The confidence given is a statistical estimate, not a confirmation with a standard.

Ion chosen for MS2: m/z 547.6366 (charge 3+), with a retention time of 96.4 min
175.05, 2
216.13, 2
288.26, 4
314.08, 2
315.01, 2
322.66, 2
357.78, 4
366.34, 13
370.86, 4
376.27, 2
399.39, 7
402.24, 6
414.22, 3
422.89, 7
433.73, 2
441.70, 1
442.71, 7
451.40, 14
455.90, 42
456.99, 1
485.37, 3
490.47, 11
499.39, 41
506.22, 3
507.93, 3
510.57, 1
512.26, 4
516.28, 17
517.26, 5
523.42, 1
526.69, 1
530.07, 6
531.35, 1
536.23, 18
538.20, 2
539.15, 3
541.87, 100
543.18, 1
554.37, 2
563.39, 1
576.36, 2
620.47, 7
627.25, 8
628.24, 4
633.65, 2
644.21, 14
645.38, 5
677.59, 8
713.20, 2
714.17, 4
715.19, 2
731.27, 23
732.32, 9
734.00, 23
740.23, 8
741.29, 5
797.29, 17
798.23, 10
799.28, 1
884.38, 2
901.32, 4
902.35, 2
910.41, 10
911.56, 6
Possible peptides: {"[+229.1629]-FSYIGLSQNNLR": "confident"}
Mods: a TMT 6/10/11-plex tag on the N-terminus; Formula: C71[13C]4H118N19[15N]O21; Monoisotopic mass: 1639.8885 Da; Intensity explained: 76%; Bond coverage: 8 of 11; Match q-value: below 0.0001
Labelled peaks: 175.05 (y1) | 402.24 (y3) | 516.28 (y4) | 644.21 (y5) | 322.66 (y5++) | 731.27 (y6) | 366.34 (y6++) | 901.32 (y8) | 451.40 (y8++) | 507.93 (y9++) | 627.25 (b3) | 740.23 (b4) | 797.29 (b5) | 910.41 (b6) | 455.90 (b6++) | 499.39 (b7++) | 734.00 (b11++) | 490.47 (b7-H2O++) | 541.87 (precursor-H2O+++) | 517.26 (y4 isotope) | 628.24 (b3 isotope) | 645.38 (y5 isotope) | 732.32 (y6 isotope) | 741.29 (b4 isotope) | 798.23 (b5 isotope) | 902.35 (y8 isotope) | 911.56 (b6 isotope)

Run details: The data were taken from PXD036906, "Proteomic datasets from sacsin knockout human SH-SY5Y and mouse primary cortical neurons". The specimen is from Mus musculus. The digestion used trypsin. Precursor fragmentation: CID. Expect fragment mass errors of up to 0.5 m/z.